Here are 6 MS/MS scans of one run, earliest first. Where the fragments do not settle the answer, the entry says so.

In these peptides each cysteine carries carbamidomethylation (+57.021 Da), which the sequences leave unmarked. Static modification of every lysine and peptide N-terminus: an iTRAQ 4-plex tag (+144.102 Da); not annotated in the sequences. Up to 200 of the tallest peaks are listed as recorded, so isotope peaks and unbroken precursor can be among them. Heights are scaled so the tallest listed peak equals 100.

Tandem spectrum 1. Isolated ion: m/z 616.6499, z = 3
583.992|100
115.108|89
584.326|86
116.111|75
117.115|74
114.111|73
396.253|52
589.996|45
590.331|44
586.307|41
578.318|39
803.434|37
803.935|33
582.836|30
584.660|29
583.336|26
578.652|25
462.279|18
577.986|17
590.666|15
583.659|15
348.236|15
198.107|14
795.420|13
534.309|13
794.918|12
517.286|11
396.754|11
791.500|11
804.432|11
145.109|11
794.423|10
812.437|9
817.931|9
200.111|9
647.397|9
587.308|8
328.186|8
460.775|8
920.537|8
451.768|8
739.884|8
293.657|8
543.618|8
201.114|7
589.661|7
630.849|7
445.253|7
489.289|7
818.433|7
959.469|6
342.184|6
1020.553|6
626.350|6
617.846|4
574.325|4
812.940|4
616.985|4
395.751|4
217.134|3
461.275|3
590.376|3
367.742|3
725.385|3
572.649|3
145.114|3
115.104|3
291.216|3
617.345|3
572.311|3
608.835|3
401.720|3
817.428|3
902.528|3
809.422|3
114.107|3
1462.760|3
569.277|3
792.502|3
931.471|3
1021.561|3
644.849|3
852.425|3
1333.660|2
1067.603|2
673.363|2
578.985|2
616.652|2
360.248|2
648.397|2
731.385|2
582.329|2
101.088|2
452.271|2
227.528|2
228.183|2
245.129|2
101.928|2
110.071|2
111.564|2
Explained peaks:
| m/z | ion |
|---|---|
| 114.11 | tag reporter |
| 114.11 | tag reporter |
| 115.10 | tag reporter |
| 115.11 | tag reporter |
| 116.11 | tag reporter |
| 117.12 | tag reporter |
| 145.11 | whole tag |
| 217.13 | int PF-CO |
| 245.13 | int PF |
| 291.22 | y1 |
| 293.66 | b4-H3PO4++ |
| 342.18 | b5-H3PO4++ |
| 348.24 | y2 |
| 360.25 | a2 |
| 367.74 | y4++ |
| 396.25 | y5++ |
| 396.75 | y5++ iso1 |
| 445.25 | y3-NH3 |
| 451.77 | y6-H2O++ |
| 452.27 | y6-H2O++ iso1 |
| 460.78 | y6++ |
| 461.28 | y6++ iso1 |
| 462.28 | y3 |
| 489.29 | a3 |
| 517.29 | b3 |
| 534.31 | y7++ |
| 574.33 | y8-NH3++ |
| 582.84 | y8++ |
| 583.34 | y8++ iso1 |
| 583.99 | prec-H3PO4+++ |
| 584.33 | prec-H3PO4+++ iso1 |
| 584.66 | prec-H3PO4+++ iso2 |
| 586.31 | b4-H3PO4 |
| 587.31 | b4-H3PO4 iso1 |
| 616.65 | prec+++ |
| 616.99 | prec+++ iso1 |
| 644.85 | b9-H3PO4++ |
| 725.39 | y11-H3PO4++ |
| 791.50 | y5 |
| 792.50 | y5 iso1 |
| 817.43 | int PFEGKN |
| 902.53 | y6-H2O |
| 920.54 | y6 |
| 959.47 | b7-H3PO4 |
| 1067.60 | y7 |
Best candidate: RSES(ph)PFEGKNGK
ID confidence: 95%
Could also be: none
Calculated mass: 1846.9304 Da | Cleavages seen: 9 of 11

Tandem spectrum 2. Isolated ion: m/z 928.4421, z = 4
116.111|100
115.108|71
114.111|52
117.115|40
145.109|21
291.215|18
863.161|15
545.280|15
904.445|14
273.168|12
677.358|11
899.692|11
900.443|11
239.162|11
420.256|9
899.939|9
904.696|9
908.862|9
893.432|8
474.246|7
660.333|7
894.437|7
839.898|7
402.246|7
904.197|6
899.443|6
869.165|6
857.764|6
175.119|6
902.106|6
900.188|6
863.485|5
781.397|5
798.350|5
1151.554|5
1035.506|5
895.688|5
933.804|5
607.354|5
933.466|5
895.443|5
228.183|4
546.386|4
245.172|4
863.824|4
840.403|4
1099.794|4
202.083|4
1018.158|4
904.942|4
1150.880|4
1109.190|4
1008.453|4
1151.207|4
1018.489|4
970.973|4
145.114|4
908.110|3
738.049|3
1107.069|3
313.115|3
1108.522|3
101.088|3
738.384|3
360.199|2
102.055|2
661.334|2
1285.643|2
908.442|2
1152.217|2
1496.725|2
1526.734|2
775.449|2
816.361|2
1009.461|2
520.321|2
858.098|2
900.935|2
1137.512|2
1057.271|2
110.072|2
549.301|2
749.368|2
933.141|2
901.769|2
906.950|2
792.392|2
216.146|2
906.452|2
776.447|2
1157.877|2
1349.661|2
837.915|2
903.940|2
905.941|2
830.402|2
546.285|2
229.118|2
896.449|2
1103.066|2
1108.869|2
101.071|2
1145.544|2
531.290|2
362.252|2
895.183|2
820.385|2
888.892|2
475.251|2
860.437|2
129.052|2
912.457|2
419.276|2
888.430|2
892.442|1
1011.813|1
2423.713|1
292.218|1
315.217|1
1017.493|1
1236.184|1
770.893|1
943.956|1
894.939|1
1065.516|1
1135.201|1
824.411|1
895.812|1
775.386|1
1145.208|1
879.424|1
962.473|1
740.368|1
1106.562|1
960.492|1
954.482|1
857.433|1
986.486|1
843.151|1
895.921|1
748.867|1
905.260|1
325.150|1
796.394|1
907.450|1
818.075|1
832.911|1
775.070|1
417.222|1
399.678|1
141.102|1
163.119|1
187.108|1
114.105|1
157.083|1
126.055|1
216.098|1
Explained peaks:
| m/z | ion |
|---|---|
| 101.07 | imm Q |
| 102.06 | imm E |
| 114.11 | tag reporter |
| 114.11 | tag reporter |
| 115.11 | tag reporter |
| 116.11 | tag reporter |
| 117.12 | tag reporter |
| 145.11 | whole tag |
| 245.17 | a1 |
| 273.17 | b1 |
| 291.22 | y1 |
| 292.22 | y1 iso1 |
| 360.20 | b2 |
| 402.25 | y2-H2O |
| 420.26 | y2 |
| 474.25 | b3 |
| 475.25 | b3 iso1 |
| 531.29 | y3-H2O |
| 545.28 | b4 |
| 546.29 | b4 iso1 |
| 549.30 | y3 |
| 660.33 | y4-NH3 |
| 661.33 | y4-NH3 iso1 |
| 677.36 | y4 |
| 738.05 | y15+++ |
| 738.38 | y15+++ iso1 |
| 740.37 | y10-NH3++ |
| 748.87 | y10++ |
| 749.37 | y10++ iso1 |
| 792.39 | y5 |
| 816.36 | b7-H3PO4 |
| 893.43 | y6 |
| 894.44 | y6 iso1 |
| 895.44 | y6 iso2 |
| 901.77 | b20+++ |
| 903.94 | prec-H3PO4++++ |
| 904.20 | prec-H3PO4++++ iso1 |
| 904.45 | prec-H3PO4++++ iso2 |
| 904.70 | prec-H3PO4++++ iso3 |
| 933.14 | y20+++ |
| 1008.45 | y7 |
| 1009.46 | y7 iso1 |
| 1106.56 | y15++ |
| 1107.07 | y15++ iso1 |
| 1137.51 | y8 |
| 1349.66 | y19++ |
| 1496.73 | y10 |
Best candidate: QSNAS(ph)SDVEVEEKETNVSKEDTDQEEK
ID confidence: 55%
Could also be: QSNASS(ph)DVEVEEKETNVSKEDTDQEEK, probability 45%

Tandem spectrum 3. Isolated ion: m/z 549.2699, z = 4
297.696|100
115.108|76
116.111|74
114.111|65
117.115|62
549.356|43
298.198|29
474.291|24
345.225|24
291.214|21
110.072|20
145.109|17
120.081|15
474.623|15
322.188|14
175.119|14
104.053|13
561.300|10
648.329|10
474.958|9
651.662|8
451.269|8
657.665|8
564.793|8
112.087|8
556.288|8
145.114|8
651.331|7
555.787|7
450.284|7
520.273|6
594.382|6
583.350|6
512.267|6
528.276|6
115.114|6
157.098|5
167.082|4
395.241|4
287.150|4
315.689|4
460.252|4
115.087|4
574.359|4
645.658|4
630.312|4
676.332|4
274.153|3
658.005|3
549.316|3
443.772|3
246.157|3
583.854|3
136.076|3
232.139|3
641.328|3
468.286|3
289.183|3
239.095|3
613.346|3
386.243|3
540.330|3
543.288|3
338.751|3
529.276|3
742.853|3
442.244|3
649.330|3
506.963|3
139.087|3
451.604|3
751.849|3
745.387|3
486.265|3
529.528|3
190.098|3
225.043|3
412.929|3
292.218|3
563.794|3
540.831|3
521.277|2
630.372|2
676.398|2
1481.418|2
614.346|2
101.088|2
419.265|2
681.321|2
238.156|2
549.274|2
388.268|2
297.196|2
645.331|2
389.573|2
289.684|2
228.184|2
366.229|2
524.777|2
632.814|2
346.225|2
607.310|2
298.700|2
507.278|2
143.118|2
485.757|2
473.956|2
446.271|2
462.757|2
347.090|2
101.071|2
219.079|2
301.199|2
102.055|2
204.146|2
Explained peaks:
| m/z | ion |
|---|---|
| 102.06 | imm E |
| 104.05 | imm M |
| 112.09 | imm R-NH3 |
| 114.11 | tag reporter |
| 115.11 | tag reporter |
| 115.11 | tag reporter |
| 116.11 | tag reporter |
| 117.12 | tag reporter |
| 120.08 | imm F |
| 145.11 | whole tag |
| 204.15 | a1 |
| 219.08 | int SM |
| 232.14 | b1 |
| 289.18 | y3-NH3++ |
| 289.68 | y3-NH3++ iso1 |
| 291.21 | y1 |
| 292.22 | y1 iso1 |
| 297.70 | y3++ |
| 298.20 | y3++ iso1 |
| 298.70 | y3++ iso2 |
| 315.69 | b4++ |
| 345.23 | b2 |
| 346.23 | b2 iso1 |
| 442.24 | b7-H3PO4++ |
| 446.27 | a3 |
| 485.76 | b8-H3PO4++ |
| 524.78 | prec-H3PO4++++ |
| 528.28 | y8++ |
| 549.27 | prec++++ |
| 563.79 | y9++ |
| 564.79 | b10-H3PO4++ |
| 594.38 | y3 |
| 607.31 | y10++ |
| 613.35 | b4-NH3 |
| 614.35 | b4-NH3 iso1 |
| 630.31 | b11-H3PO4++ |
| 630.37 | b4 |
| 751.85 | b14-H3PO4++ |
Best candidate: SLERPSS(ph)SASMAGDFRK
ID confidence: 55%
Could also be: SLERPS(ph)SSASMAGDFRK, probability 40%

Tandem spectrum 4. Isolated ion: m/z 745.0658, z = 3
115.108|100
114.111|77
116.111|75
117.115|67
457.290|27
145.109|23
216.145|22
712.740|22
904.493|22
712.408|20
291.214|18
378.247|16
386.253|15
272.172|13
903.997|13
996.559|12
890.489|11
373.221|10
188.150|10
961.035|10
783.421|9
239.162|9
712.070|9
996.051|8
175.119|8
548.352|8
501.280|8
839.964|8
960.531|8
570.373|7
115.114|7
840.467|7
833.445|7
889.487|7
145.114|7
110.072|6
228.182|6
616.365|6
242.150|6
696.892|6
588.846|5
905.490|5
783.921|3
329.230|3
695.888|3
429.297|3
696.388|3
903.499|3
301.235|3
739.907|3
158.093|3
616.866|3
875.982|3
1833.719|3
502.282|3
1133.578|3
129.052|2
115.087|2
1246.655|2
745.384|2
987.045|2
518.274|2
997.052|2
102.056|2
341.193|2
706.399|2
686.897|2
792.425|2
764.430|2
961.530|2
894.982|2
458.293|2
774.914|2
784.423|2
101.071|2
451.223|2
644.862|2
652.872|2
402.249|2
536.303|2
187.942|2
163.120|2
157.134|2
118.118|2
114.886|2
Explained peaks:
| m/z | ion |
|---|---|
| 101.07 | imm Q |
| 102.06 | imm E |
| 114.11 | tag reporter |
| 115.11 | tag reporter |
| 115.11 | tag reporter |
| 116.11 | tag reporter |
| 117.12 | tag reporter |
| 118.12 | tag reporter iso1 |
| 145.11 | whole tag |
| 188.15 | a1 |
| 216.15 | b1 |
| 242.15 | int IGA |
| 291.21 | y1 |
| 301.24 | a2 |
| 329.23 | b2 |
| 378.25 | y2 |
| 386.25 | b3 |
| 429.30 | a4 |
| 457.29 | b4 |
| 458.29 | b4 iso1 |
| 548.35 | y4 |
| 570.37 | b5 |
| 588.85 | y9-H3PO4++ |
| 616.37 | b10++ |
| 616.87 | b10++ iso1 |
| 652.87 | y10-H3PO4++ |
| 712.41 | prec-H3PO4+++ |
| 712.74 | prec-H3PO4+++ iso1 |
| 739.91 | y12-H3PO4++ |
| 764.43 | y6 |
| 783.42 | y13-H3PO4++ |
| 783.92 | y13-H3PO4++ iso1 |
| 784.42 | y13-H3PO4++ iso2 |
| 833.45 | y7-H3PO4 |
| 839.96 | y14-H3PO4++ |
| 840.47 | y14-H3PO4++ iso1 |
| 904.00 | y16-H3PO4++ |
| 904.49 | y8-H3PO4 |
| 905.49 | y8-H3PO4 iso1 |
| 960.53 | y17-H3PO4++ |
| 961.04 | y17-H3PO4++ iso1 |
| 961.53 | y17-H3PO4++ iso2 |
Best candidate: AIGALSSSQKAS(ph)SEGLSK
ID confidence: 85%
Could also be: AIGALSSSQKASS(ph)EGLSK, probability 10%
Calculated mass: 2232.1728 Da | Cleavages seen: 10 of 17

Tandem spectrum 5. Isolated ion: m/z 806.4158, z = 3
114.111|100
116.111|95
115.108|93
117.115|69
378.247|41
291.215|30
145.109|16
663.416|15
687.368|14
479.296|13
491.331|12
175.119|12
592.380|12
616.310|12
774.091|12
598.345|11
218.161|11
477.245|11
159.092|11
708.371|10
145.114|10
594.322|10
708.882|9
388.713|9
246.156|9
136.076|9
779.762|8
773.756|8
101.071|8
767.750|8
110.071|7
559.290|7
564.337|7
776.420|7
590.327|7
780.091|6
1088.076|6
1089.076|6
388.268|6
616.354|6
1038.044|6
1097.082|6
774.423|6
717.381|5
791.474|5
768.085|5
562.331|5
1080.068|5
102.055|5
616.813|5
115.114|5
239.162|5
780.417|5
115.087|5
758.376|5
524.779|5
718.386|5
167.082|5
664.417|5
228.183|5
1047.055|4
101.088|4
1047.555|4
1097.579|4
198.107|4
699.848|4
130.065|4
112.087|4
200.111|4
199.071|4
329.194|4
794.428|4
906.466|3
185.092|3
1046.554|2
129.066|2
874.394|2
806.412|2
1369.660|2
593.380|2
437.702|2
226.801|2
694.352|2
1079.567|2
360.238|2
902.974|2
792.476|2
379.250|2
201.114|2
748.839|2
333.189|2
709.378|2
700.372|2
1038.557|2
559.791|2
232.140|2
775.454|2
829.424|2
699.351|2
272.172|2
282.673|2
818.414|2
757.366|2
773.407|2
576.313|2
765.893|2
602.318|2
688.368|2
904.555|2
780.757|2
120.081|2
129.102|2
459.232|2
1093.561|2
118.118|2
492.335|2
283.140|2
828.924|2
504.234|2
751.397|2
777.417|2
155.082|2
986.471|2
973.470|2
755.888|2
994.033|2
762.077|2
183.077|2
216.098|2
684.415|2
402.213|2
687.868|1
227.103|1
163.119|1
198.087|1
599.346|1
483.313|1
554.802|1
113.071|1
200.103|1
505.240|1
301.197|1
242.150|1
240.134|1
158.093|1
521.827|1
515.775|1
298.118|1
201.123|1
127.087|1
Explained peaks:
| m/z | ion |
|---|---|
| 101.07 | imm Q |
| 112.09 | imm R-NH3 |
| 114.11 | tag reporter |
| 115.11 | tag reporter |
| 115.11 | tag reporter |
| 116.11 | tag reporter |
| 117.12 | tag reporter |
| 118.12 | tag reporter iso1 |
| 145.11 | whole tag |
| 218.16 | a1 |
| 246.16 | b1 |
| 291.22 | y1 |
| 333.19 | b2 |
| 360.24 | y2-H2O |
| 378.25 | y2 |
| 379.25 | y2 iso1 |
| 402.21 | b3-H2O |
| 459.23 | b4-H2O |
| 477.25 | b4 |
| 491.33 | y3 |
| 492.34 | y3 iso1 |
| 515.78 | b9-H2O++ |
| 524.78 | b9++ |
| 559.29 | b10-H3PO4++ |
| 559.79 | b10-H3PO4++ iso1 |
| 562.33 | a5 |
| 590.33 | b5 |
| 592.38 | y4 |
| 593.38 | y4 iso1 |
| 616.31 | b11-H3PO4++ |
| 616.81 | b11-H3PO4++ iso1 |
| 663.42 | y5 |
| 664.42 | y5 iso1 |
| 700.37 | b6-H2O |
| 773.76 | prec-H3PO4+++ |
| 774.09 | prec-H3PO4+++ iso1 |
| 774.42 | prec-H3PO4+++ iso2 |
| 791.47 | y6 |
| 792.48 | y6 iso1 |
| 806.41 | prec+++ |
| 828.92 | b15-H3PO4++ |
| 829.42 | b15-H3PO4++ iso1 |
| 904.56 | y7 |
| 994.03 | y18-H3PO4++ |
Best candidate: TSSGLQSSRS(ph)NPSIQATLSK
ID confidence: 85%
Could also be: TSSGLQS(ph)SRSNPSIQATLSK, probability 5%; TSSGLQSS(ph)RSNPSIQATLSK, probability 5%
Calculated mass: 2416.2203 Da | Cleavages seen: 12 of 19

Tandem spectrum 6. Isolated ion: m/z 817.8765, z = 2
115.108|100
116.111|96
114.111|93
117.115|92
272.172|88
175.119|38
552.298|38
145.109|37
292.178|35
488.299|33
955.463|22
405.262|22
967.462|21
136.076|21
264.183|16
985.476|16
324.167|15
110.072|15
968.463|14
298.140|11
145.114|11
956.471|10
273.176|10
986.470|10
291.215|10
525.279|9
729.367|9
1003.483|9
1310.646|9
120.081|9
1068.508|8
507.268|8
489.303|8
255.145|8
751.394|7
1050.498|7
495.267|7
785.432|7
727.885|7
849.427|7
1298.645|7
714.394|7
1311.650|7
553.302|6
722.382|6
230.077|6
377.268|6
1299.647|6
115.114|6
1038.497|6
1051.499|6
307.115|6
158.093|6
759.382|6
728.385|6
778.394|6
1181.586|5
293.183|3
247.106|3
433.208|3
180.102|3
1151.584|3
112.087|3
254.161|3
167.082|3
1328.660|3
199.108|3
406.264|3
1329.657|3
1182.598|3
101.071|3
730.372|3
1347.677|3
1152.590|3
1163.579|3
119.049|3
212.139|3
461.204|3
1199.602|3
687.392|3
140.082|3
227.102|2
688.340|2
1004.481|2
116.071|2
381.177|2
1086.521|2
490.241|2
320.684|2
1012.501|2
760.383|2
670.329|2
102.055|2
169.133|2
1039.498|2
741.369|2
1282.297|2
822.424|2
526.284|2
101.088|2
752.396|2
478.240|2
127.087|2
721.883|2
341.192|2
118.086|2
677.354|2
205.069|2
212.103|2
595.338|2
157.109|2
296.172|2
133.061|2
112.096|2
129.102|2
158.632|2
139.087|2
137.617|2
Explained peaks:
| m/z | ion |
|---|---|
| 102.06 | imm E |
| 112.09 | imm R-NH3 |
| 114.11 | tag reporter |
| 115.11 | tag reporter |
| 115.11 | tag reporter |
| 116.11 | tag reporter |
| 117.12 | tag reporter |
| 120.08 | imm F |
| 136.08 | imm Y |
| 145.11 | whole tag |
| 157.11 | y1-H2O |
| 158.09 | y1-NH3 |
| 175.12 | y1 |
| 199.11 | int PE-CO |
| 227.10 | int PE |
| 254.16 | y2-H2O |
| 255.15 | y2-NH3 |
| 264.18 | a1 |
| 272.17 | y2 |
| 273.18 | y2 iso1 |
| 292.18 | b1 |
| 293.18 | b1 iso1 |
| 298.14 | int PEA |
| 341.19 | y3-H3PO4 |
| 377.27 | a2 |
| 405.26 | b2 |
| 406.26 | b2 iso1 |
| 461.20 | int PEAY |
| 488.30 | b3-CH4SO |
| 489.30 | b3-CH4SO iso1 |
| 525.28 | y5-H3PO4 |
| 526.28 | y5-H3PO4 iso1 |
| 552.30 | b3 |
| 553.30 | b3 iso1 |
| 688.34 | y6-H3PO4 |
| 714.39 | b5-CH4SO |
| 759.38 | y7-H3PO4 |
| 760.38 | y7-H3PO4 iso1 |
| 778.39 | b5 |
| 785.43 | b6-CH4SO |
| 849.43 | b6 |
| 985.48 | y9-H3PO4 |
| 1012.50 | b7 |
Best candidate: FLM(ox)PEAYPSS(ph)PR
ID confidence: 95%
Could also be: none
Calculated mass: 1633.7333 Da | Cleavages seen: 8 of 11

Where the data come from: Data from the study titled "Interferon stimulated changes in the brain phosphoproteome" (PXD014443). Material from Mus musculus was analysed. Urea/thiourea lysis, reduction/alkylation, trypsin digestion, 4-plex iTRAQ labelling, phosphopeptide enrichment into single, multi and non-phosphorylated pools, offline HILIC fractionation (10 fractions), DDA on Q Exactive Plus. Sample conditions: material: primary astrocytes; extract: singly phosphorylated peptides; fraction: 2. Cleavage enzyme: trypsin.